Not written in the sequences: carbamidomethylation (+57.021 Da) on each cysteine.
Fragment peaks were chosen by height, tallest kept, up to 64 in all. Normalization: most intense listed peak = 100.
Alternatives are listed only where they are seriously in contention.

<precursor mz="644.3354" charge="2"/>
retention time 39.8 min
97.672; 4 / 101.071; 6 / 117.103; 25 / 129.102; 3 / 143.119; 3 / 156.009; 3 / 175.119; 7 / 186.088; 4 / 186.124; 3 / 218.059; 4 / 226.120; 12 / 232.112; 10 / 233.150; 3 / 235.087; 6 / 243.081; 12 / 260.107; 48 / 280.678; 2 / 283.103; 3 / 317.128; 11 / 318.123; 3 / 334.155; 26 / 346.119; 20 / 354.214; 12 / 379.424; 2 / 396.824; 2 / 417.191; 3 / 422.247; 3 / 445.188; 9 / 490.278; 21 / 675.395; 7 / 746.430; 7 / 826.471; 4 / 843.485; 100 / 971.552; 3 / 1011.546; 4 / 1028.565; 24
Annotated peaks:
mz,ion
101.071,Q immonium
175.119,y1
186.088,int. GQ
186.124,int. GK
218.059,int. CG
226.120,int. QP
232.112,a2
260.107,b2
317.128,b3
346.119,int. CGQ
354.214,int. PAGK
417.191,a4
422.247,y8^2
445.188,b4
490.278,y4
675.395,y6
746.430,y7
843.485,y8
971.552,y9
1011.546,y10-17
1028.565,y10
Suggested sequence: VCGQPAGKPFAR (confident, 99%)
PTMs: only the fixed ones; Chemical formula: C56H90N18O15S; Monoisotopic mass: 1286.6554 Da; Cleavages seen: 7 of 11; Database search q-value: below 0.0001; Order not fixed by the main ion series: V1-C2, G7-K8, P9-A11

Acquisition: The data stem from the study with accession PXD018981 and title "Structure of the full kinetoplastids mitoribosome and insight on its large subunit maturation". Organisms in this study: Leishmania tarentolae and Trypanosoma cruzi cruzi. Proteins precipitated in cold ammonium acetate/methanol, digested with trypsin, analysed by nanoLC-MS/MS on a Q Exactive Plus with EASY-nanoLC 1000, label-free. Proteolysis was carried out with trypsin.